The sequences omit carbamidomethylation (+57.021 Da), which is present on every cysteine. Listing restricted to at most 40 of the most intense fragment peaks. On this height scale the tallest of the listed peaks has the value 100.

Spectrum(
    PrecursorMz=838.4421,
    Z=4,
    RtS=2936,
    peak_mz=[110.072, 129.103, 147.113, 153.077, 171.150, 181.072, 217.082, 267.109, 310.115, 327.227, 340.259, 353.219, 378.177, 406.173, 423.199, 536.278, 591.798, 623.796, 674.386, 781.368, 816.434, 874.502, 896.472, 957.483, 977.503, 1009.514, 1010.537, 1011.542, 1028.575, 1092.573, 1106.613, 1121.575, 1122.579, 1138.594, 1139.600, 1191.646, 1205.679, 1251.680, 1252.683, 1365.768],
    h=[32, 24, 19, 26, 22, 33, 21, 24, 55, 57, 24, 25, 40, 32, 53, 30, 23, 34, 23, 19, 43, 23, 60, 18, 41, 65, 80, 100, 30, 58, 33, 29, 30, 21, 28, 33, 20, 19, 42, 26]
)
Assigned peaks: b3-H2O 353.219 | y11-CH4SO^2 591.798 | y11^2 623.796 | y14^2 781.368 | b8 896.472 | y18-CH4SO^2 977.503 | y18^2 1009.514 | b10 1106.613 | b11 1205.679
Sequences that fit: {"KLEAEPDLPLVQPVFITVDPERDDVAAM(+15.99)AR": "60%"}

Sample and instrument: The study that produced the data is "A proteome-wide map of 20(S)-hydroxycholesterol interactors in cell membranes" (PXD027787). The specimen is from Mus musculus. Experimental condition: strain: NIH3T3; material: cell lysate; extract: biotinylated 20(S)-hydroxycholesterol probe pulldown. Enzymatic digestion was performed using trypsin. Fragmentation used: HCD.